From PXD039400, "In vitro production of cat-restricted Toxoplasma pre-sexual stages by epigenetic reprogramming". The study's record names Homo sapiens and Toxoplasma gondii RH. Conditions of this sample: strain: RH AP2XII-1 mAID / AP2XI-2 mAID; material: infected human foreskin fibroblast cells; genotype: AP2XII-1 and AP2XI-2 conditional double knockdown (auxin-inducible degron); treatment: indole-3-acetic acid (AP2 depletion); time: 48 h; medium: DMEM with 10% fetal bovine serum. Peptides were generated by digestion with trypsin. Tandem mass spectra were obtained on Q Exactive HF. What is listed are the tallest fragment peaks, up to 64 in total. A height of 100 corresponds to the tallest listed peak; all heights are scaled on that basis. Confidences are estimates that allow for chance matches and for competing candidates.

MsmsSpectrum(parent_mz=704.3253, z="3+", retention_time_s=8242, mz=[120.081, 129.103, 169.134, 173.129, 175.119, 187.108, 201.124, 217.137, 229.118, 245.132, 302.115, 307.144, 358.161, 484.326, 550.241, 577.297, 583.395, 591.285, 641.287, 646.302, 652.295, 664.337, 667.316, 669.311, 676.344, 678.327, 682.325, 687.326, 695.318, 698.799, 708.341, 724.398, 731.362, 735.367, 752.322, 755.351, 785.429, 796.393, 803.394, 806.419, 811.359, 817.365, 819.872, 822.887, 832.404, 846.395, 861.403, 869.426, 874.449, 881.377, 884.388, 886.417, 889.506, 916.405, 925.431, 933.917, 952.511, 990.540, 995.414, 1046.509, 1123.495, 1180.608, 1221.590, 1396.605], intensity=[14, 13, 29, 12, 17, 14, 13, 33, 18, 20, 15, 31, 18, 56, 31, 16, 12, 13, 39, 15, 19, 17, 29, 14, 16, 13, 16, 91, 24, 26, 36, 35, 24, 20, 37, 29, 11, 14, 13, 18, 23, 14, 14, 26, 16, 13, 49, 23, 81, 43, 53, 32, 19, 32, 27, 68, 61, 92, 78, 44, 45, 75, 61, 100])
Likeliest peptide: LMVEELDGTKNEW(+15.99)GWC(+57.02)K - 85%; else LMVEELDGTKNEWGW(+15.99)C(+57.02)K - 5%
Molecular formula: C92H139N23O30S2
Error: +1.9 ppm
Cleavages seen: 12 of 16
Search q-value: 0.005
Measured neutral mass: 2109.954 Da
Residues the ladder does not order: L1-M2, G8-T9, G14-W15, C16-K17
Labelled peaks under the best match: {"y2": 307.14, "y4": 550.24, "y5": 752.32, "y6": 881.38, "y7": 995.41, "y8": 1123.50, "y10²⁺": 641.29, "y11": 1396.61, "y11²⁺": 698.80, "y12²⁺": 755.35, "y13²⁺": 819.87, "y14²⁺": 884.39, "y15²⁺": 933.92, "b2": 245.13, "y1-H2O": 129.10, "y13-NH3²⁺": 811.36, "a2": 217.14, "internal VEE": 358.16}